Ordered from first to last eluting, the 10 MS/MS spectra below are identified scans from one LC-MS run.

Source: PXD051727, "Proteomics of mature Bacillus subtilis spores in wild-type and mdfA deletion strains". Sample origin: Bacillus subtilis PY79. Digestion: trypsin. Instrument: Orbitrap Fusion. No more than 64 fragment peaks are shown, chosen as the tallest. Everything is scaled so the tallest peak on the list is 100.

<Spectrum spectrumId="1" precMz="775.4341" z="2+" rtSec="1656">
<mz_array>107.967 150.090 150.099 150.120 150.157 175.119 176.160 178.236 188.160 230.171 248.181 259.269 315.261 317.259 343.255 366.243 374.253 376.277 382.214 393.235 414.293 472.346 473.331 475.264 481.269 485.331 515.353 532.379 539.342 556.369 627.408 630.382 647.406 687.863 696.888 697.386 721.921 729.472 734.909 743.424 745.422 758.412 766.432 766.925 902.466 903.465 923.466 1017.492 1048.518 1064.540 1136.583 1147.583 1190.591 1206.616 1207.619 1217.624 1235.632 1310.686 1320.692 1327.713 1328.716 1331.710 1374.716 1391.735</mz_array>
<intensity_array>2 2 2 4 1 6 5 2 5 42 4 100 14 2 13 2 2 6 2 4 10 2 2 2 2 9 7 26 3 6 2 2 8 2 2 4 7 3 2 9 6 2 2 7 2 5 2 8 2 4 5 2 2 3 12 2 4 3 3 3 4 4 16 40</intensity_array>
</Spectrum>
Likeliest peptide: [TMT6plex]-IAAAAC[Carbamidomethyl]DDK[TMT6plex]R via the M+1 peak [confident]
Fragment annotation: y1 175.12; whole tag 230.17; a1 315.26; b1 343.26; b2 414.29; b3 485.33; y2-NH3 515.35; y2 532.38; b4 556.37; b5 627.41; y3-NH3 630.38; y3 647.41; b7 902.47; b7 13C 903.47; b8 1017.49; y7 1064.54; y9 1206.62; y9 13C 1207.62

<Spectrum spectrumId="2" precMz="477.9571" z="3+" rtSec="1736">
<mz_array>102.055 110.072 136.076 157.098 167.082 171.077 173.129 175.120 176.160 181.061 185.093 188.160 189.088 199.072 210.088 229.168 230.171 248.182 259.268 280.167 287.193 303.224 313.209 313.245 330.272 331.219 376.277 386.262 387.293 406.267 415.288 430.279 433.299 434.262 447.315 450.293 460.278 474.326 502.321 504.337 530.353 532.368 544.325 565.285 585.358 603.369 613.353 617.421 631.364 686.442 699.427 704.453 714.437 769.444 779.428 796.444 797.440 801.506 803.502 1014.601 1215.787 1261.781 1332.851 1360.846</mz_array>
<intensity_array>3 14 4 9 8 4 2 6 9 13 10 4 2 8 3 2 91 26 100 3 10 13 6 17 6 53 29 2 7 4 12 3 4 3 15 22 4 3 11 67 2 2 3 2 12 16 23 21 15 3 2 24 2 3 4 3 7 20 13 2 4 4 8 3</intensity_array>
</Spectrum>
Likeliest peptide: ESGK[TMT6plex]PSLGAK[TMT6plex] [confident]
Fragment annotation: a1 102.06; a2 189.09; b2-H2O 199.07; whole tag 230.17; y1 376.28; y2 447.32; int(SGK[TMT6plex]) 502.32; y3 504.34; a4 603.37; b4-H2O 613.35; y4 617.42; b4 631.36; y5-H2O 686.44; y5 704.45; b6-H2O 797.44; y6 801.51; y8 1215.79

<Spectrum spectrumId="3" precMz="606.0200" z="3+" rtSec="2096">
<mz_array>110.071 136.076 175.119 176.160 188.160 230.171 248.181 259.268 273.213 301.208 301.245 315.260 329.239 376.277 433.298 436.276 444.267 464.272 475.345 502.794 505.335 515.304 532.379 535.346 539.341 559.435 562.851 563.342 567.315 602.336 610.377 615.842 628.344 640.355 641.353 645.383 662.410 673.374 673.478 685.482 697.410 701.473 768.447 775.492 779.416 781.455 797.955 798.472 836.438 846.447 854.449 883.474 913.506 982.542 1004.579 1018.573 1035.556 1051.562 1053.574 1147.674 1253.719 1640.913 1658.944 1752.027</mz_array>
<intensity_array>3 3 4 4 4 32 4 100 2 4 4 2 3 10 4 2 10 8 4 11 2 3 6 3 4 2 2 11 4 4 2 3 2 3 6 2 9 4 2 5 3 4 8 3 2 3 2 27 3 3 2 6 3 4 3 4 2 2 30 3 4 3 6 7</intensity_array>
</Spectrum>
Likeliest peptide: [TMT6plex]-AYVVLQN[Deamidated]HEK[TMT6plex]R [confident]
Fragment annotation: imm(H) 110.07; imm(Y) 136.08; y1 175.12; whole tag 230.17; a1 273.21; b1 301.21; a2 436.28; b2 464.27; y2 532.38; a3 535.35; b3 563.34; b4 662.41; b5 775.49; y4-NH3 781.46; y5 913.51; b7 1018.57; y8 1253.72

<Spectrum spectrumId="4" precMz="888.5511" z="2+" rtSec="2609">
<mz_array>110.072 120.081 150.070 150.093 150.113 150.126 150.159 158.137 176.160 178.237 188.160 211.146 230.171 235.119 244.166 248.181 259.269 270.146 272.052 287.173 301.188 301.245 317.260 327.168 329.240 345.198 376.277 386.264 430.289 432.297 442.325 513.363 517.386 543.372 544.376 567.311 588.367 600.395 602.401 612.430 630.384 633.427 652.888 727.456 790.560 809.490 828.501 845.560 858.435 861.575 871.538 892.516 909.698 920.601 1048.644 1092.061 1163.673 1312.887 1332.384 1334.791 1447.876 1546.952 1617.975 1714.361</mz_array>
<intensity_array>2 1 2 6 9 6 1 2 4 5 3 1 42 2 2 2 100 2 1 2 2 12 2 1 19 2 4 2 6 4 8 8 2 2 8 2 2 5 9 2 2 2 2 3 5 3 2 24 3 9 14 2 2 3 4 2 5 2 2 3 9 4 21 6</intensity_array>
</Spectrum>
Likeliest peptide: [TMT6plex]-VLAVDEEK[TMT6plex]GK[TMT6plex] via the M+1 peak [confident]
Fragment annotation: whole tag 230.17; a1 301.25; b1 329.24; y1 376.28; b2 442.33; b3 513.36; b4 612.43; b5 727.46; y3 790.56; y5 1048.64; y6 1163.67

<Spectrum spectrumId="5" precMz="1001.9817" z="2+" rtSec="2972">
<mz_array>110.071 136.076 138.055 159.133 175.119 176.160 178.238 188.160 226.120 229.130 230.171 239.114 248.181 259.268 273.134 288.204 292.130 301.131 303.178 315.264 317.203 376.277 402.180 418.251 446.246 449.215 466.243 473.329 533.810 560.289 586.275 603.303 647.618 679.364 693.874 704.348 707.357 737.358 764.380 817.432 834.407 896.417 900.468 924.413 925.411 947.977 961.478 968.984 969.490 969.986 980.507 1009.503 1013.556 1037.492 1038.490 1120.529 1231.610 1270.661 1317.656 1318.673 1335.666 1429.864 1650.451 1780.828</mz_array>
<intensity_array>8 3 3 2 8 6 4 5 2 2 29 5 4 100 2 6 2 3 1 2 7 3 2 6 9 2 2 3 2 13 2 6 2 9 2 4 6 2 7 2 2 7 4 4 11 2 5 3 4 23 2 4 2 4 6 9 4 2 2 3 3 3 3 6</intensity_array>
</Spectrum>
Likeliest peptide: [TMT6plex]-SENFGC[Carbamidomethyl]LM[Oxidation]ITHYQR via the M+2 peak [confident]
Fragment annotation: imm(H) 110.07; imm(Y) 136.08; y1 175.12; whole tag 230.17; y2 303.18; b1 317.20; int(THY) 402.18; a2 418.25; b2 446.25; y3-NH3 449.22; y3 466.24; b3 560.29; y4-NH3 586.28; y4 603.30; a4 679.36; y5 704.35; b4 707.36; b5 764.38; y6 817.43; a6 896.42; y7-CH4SO 900.47; b6 924.41; b6 13C 925.41; precursor-CH4SO++ 968.98; precursor-CH4SO++ 13C 969.49; precursor-CH4SO++ 13C2 969.99; a7 1009.50; y8-CH4SO 1013.56; b7 1037.49; b7 13C 1038.49; b8-CH4SO 1120.53

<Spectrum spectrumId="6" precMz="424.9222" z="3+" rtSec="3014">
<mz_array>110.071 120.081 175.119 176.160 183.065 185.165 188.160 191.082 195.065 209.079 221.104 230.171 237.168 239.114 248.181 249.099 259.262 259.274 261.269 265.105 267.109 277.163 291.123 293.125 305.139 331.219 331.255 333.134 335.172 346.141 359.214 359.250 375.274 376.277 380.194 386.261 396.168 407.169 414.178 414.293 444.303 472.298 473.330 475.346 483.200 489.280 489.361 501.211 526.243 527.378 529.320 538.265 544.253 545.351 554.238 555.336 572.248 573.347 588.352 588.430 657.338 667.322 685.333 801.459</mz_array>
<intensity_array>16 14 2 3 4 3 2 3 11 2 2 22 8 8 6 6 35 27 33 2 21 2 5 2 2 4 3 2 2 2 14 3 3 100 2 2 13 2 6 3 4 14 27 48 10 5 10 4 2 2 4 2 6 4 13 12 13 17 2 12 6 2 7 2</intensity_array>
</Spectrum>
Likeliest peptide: HEFSALLVK[TMT6plex] [confident]
Fragment annotation: imm(H) 110.07; imm(F) 120.08; whole tag 230.17; a2 239.11; b2-H2O 249.10; b2 267.11; y1-NH3 359.25; y1 376.28; b3-H2O 396.17; b3 414.18; y2 475.35; b4-H2O 483.20; b4 501.21; a5 544.25; b5-H2O 554.24; b5 572.25; y3 588.43; a6 657.34; b6-H2O 667.32; b6 685.33

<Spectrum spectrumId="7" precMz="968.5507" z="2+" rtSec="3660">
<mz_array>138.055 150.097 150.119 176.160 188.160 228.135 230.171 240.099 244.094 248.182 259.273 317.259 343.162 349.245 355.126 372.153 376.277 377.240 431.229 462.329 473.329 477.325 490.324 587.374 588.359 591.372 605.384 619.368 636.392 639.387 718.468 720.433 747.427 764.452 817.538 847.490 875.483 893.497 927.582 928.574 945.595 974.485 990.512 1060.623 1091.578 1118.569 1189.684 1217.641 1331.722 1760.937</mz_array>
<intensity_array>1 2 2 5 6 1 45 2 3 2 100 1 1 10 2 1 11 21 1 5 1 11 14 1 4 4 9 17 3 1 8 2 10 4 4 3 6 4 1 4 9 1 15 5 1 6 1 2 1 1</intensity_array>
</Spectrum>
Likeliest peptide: [TMT6plex]-FLEQQN[Deamidated]QVLQTK[TMT6plex] via the M+1 peak [fairly confident]
Fragment annotation: int(QV) 228.14; whole tag 230.17; int(QN[Deamidated]) 244.09; int(N[Deamidated]QV) 343.16; a1 349.25; int(QQN[Deamidated]) 372.15; y1 376.28; b1 377.24; a2 462.33; y2 477.33; b2 490.32; y3-H2O 587.37; y3-NH3 588.36; a3 591.37; y3 605.38; b3 619.37; y4 718.47; b4 747.43; y5 817.54; a5 847.49; b5 875.48; y6-H2O 927.58; y6-NH3 928.57; y6 945.60; b6 990.51; y7 1060.62; b7 1118.57; b8 1217.64

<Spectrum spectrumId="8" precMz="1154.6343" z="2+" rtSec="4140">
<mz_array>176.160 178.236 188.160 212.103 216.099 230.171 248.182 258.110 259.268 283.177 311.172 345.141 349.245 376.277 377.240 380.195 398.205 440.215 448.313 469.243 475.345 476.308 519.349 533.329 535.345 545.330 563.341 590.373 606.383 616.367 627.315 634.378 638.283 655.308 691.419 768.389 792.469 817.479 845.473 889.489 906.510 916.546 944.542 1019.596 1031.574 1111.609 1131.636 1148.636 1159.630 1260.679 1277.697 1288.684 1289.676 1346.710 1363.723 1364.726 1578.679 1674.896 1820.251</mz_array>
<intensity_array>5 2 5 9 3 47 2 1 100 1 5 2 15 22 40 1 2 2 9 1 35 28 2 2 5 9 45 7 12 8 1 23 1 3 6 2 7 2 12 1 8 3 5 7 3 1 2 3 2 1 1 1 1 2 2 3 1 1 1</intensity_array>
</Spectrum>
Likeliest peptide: [TMT6plex]-FVSAPNVSQELNTTDVK[TMT6plex] via the M+1 peak [confident]
Fragment annotation: int(PN) 212.10; int(SQ) 216.10; whole tag 230.17; int(QE) 258.11; int(PNV) 311.17; int(SQE) 345.14; a1 349.25; y1 376.28; b1 377.24; int(PNVS) 398.21; a2 448.31; y2 475.35; b2 476.31; a3 535.35; b3-H2O 545.33; b3 563.34; y3 590.37; a4 606.38; b4-H2O 616.37; b4 634.38; int(PNVSQE) 655.31; y4 691.42; y5 792.47; a6 817.48; b6 845.47; y6-NH3 889.49; y6 906.51; a7 916.55; b7 944.54; y7 1019.60; b8 1031.57; a9 1131.64; y8 1148.64; b9 1159.63; a10 1260.68; b10 1288.68; b10 13C 1289.68; y10-NH3 1346.71; y10 1363.72; y10 13C 1364.73

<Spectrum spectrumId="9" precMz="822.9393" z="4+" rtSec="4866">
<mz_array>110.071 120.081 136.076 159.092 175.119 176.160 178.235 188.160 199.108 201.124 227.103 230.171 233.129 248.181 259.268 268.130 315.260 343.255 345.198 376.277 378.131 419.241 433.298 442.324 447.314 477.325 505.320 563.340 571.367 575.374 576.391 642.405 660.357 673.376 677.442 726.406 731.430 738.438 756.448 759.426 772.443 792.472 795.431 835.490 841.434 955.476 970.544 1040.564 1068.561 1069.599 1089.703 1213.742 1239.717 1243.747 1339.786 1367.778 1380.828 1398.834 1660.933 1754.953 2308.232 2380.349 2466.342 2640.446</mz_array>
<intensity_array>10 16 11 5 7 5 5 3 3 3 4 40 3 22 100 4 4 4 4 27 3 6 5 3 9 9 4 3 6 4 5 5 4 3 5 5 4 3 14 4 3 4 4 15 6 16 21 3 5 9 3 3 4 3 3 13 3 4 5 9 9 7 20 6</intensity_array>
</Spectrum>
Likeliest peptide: [TMT6plex]-LYGYDNIPSTLPETAGTTGGLTPYQAK[TMT6plex] via the M+2 peak [fairly confident]
Fragment annotation: imm(Y) 136.08; whole tag 230.17; a1 315.26; b1 343.26; y1 376.28; y2 447.31; b3 563.34; y3 575.37; b4 726.41; y4 738.44; y5 835.49; b5 841.43; b6 955.48; a7 1040.56; b7 1068.56

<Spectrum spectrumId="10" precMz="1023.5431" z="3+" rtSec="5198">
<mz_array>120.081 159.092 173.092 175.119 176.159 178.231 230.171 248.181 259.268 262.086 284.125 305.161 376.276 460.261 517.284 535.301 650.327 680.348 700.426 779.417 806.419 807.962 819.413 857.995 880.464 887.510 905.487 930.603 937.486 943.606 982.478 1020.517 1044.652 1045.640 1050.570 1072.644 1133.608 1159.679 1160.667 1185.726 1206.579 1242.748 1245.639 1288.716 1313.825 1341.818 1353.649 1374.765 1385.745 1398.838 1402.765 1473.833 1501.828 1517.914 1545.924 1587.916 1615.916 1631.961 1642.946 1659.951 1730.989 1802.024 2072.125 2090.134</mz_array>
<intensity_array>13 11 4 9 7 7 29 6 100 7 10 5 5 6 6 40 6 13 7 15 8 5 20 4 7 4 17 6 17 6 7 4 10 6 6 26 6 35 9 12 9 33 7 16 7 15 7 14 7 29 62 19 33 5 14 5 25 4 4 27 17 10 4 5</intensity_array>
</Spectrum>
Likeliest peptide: [TMT6plex]-TELK[TMT6plex]NDENVLVFGEDVGVN[Deamidated]GGVFR via the M+2 peak [fairly confident]
Fragment annotation: imm(F) 120.08; y1 175.12; whole tag 230.17; y2-NH3 305.16; b2 460.26; y5 535.30; y6 650.33; int(LK[TMT6plex]ND) 700.43; y8 806.42; b10++ 807.96; y9 905.49; b4 930.60; y10 1020.52; b5 1044.65; b6 1159.68; y12 1206.58; b7 1288.72; y13 1353.65; a8 1374.77; b8-NH3 1385.75; b8 1402.77; a9 1473.83; b9 1501.83